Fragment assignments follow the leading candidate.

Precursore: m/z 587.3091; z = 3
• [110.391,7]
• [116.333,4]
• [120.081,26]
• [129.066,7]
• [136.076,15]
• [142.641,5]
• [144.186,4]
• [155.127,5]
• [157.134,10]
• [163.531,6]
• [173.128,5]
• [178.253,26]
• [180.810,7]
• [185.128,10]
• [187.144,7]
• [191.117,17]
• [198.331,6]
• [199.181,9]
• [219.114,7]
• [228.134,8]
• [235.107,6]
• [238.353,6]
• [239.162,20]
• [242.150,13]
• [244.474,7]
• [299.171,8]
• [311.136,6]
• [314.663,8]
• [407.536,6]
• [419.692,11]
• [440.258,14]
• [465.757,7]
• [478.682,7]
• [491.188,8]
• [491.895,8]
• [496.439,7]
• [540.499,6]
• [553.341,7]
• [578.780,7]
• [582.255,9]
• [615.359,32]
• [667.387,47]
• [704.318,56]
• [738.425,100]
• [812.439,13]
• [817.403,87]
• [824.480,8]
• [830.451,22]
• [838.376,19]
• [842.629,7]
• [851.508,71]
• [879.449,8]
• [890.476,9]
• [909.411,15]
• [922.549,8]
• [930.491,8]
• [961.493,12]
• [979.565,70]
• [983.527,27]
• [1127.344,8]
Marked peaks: 120.081 -> immonium F; 129.066 -> GA internal; 155.127 -> y1; 157.134 -> AL-CO internal; 185.128 -> AL internal; 191.117 -> a2; 219.114 -> b2; 228.134 -> NI internal; 235.107 -> SF internal; 242.150 -> GAL internal; 299.171 -> LAN internal; 440.258 -> y4; 553.341 -> y5; 582.255 -> b5; 667.387 -> y6; 738.425 -> y7; 838.376 -> b8; 851.508 -> y8; 909.411 -> b9; 922.549 -> y9; 979.565 -> y10
Candidate: FASFEAQGALANIAVDK[Label:13C(6)15N(2)]
Certainty: 0.99
Modifications: a heavy SILAC label on K17
Explained intensity: 48%
Backbone bonds with an ion: 10 of 16
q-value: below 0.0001
Measured neutral mass: 1758.905 Da
Residues whose order the peaks leave open: F1-A2, S3-E5, A6-Q7, A14-D16

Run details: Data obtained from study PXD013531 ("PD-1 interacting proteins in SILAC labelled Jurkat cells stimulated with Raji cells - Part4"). The material is from Homo sapiens. Recorded for this sample: strain: Jurkat T cells with heavy-labelled Raji B cells; material: PD-1-OST affinity-purified complexes from cell lysate; extract: Strep-Tactin affinity purification. Proteolytic enzyme: trypsin. Run on Orbitrap Fusion Lumos. Charge deconvolution was applied to those fragments whose charge was readable.